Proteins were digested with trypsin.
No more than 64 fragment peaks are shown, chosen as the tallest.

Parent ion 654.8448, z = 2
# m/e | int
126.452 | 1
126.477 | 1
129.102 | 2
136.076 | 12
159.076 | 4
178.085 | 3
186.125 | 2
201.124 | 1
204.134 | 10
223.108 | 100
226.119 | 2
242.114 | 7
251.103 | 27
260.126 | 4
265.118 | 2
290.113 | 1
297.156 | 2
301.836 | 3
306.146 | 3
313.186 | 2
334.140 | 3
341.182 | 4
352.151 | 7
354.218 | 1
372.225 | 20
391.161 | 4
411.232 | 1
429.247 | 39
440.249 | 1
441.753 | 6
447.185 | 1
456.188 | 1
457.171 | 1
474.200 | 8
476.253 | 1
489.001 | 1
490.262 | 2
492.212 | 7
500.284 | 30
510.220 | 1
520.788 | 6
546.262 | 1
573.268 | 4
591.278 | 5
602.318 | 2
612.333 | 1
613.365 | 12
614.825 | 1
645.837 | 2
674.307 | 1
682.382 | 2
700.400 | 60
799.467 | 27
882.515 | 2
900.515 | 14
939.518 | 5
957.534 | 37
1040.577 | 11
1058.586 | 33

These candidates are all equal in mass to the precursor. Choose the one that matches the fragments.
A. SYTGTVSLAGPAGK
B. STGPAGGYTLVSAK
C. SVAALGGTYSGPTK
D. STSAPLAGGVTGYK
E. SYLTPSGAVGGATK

The answer is A. b and y ions with a match: 13 for A, 0 for B, 0 for C, 1 for D and 2 for E.

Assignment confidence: 0.99
Ions assigned: y1-H2O at 129.102; immonium Y at 136.076; int TG at 159.076; y2-H2O at 186.125; int TV at 201.124; y2 at 204.134; a2 at 223.108; int AGP at 226.119; int TGT-H2O at 242.114; b2 at 251.103; int TGT at 260.126; int YT at 265.118; int AGPA at 297.156; b3-H2O at 334.140; b3 at 352.151; y4 at 372.225; b4-H2O at 391.161; y5 at 429.247; y10-H2O^2+ at 441.753; b5-H2O at 492.212; y6 at 500.284; b5 at 510.220; y12-H2O^2+ at 520.788; b6-H2O at 591.278; y13-H2O^2+ at 602.318; y7 at 613.365; precursor-H2O^2+ at 645.837; y8-H2O at 682.382; y8 at 700.400; y9 at 799.467; y10 at 900.515; y11-H2O at 939.518; y11 at 957.534; y12-H2O at 1040.577; y12 at 1058.586